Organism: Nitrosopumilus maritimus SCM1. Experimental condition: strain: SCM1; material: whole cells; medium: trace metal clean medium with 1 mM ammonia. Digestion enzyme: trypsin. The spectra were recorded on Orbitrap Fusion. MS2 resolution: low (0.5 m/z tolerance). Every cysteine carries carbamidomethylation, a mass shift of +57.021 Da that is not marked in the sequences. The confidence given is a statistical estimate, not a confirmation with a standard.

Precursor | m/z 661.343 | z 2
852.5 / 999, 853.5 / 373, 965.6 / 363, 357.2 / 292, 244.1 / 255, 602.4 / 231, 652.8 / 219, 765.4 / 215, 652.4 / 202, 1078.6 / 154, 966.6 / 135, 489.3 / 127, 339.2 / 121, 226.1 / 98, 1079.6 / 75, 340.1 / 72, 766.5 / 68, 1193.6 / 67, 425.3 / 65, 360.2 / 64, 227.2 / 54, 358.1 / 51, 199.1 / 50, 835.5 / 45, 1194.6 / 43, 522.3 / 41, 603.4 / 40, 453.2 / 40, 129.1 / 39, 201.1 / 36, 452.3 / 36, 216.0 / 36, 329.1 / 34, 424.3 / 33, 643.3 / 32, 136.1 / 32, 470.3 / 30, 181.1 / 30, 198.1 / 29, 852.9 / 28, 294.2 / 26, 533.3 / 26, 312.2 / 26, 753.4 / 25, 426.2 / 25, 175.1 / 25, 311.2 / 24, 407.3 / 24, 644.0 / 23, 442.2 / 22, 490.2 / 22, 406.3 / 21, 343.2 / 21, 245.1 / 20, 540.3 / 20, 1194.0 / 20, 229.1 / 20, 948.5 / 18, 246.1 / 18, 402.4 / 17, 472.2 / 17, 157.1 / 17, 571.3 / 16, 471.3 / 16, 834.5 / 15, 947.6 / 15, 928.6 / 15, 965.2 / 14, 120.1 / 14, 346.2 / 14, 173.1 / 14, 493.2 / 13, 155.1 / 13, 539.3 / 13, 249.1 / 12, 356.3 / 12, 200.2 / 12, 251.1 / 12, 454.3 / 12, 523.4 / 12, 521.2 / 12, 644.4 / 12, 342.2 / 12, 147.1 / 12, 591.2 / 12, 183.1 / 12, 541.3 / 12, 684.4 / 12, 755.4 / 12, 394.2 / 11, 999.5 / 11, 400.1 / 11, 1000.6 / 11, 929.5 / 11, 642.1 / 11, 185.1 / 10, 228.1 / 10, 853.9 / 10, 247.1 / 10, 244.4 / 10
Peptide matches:
* QDLISYLENAR: 0.99
Molecular formula: C57H92N16O20; Taxon: Nitrosopumilus maritimus; Precursor neutral mass: 1320.671 Da
Peak identities:
- imm(Y), 136.1
- y1, 175.1
- a2, 216.0
- b2-H2O, 226.1
- b2, 244.1
- a3, 329.1
- b3-H2O, 339.2
- y3-NH3, 343.2
- b3, 357.2
- b3 isotope, 358.1
- y3, 360.2
- a4, 442.2
- b4-H2O, 452.3
- b4-NH3, 453.2
- b4-NH3 isotope, 454.3
- b4, 470.3
- y4, 489.3
- y4 isotope, 490.2
- b5-NH3, 540.3
- y5, 602.4
- y5 isotope, 603.4
- precursor-H2O++, 652.4
- y6, 765.4
- y6 isotope, 766.5
- y7-NH3, 835.5
- y7, 852.5
- y8, 965.6
- y8 isotope, 966.6
- y9, 1078.6
- y9 isotope, 1079.6
- y10, 1193.6